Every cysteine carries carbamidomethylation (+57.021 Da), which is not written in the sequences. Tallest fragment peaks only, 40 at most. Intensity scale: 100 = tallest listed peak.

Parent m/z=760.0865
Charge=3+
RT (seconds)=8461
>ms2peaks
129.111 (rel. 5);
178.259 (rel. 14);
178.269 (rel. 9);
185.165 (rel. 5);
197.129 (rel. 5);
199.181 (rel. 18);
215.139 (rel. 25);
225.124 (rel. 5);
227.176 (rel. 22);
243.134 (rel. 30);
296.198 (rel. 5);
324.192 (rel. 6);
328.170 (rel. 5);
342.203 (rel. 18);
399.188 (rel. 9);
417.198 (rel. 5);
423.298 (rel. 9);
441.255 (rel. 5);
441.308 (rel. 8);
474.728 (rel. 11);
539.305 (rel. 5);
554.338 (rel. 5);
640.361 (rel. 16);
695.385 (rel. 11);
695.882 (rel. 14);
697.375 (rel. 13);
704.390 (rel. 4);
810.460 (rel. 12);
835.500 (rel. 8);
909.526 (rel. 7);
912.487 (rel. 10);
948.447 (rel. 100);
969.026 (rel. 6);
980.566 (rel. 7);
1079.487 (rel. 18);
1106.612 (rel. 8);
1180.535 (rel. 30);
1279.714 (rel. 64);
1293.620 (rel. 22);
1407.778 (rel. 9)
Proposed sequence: ELVITDSIQPTTAVLSAHNIR
How sure: confident, 99%
Next best: none found
PTMs: none
Chemical formula: C99H168N28O33
Monoisotopic mass: 2277.2329 Da
Precursor mass error: +2.1 ppm
Explained intensity: 45%
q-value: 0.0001
Source protein: Ribose-phosphate pyrophosphokinase (prsAch, Q2K5U6)
Protein positions: 264-284
Taxon: Rhizobium etli
Observed mass: 2277.238 Da
Order taken from the database: E1-L2, T5-I8, P10-T12, S16-A17, H18-R21
Marked peaks:
- 539.305: y4+
- 697.375: y6+
- 810.460: y7+
- 909.526: y8+
- 980.566: y9+
- 1279.714: y12+
- 640.361: y12++
- 1407.778: y13+
- 704.390: y13++
- 912.487: y17++
- 969.026: y18++
- 243.134: b2+
- 342.203: b3+
- 695.385: y13-H2O++
- 695.882: y13-NH3++
- 225.124: b2-H2O+
- 324.192: b3-H2O+
- 215.139: a2+
- 417.198: int(ITDS)
Likely co-fragmented peptide: LILTMPETMSVER, 2+, precursor 760.40. Ions: b2+ 227.176, b4+ 441.308, y8+ 948.447, y9+ 1079.487, y10+ 1180.535, y11+ 1293.620

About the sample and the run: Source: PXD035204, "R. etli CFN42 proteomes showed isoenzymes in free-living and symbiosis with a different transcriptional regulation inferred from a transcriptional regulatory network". Taxon: Rhizobium etli CFN 42. Sample conditions: strain: CFN42; material: free-living cells; setting: free-living culture; time: 6 h growth; medium: minimal medium with ammonium chloride and succinate. The digest was prepared with trypsin. The fragmentation method was HCD, and the measurements were made on LTQ.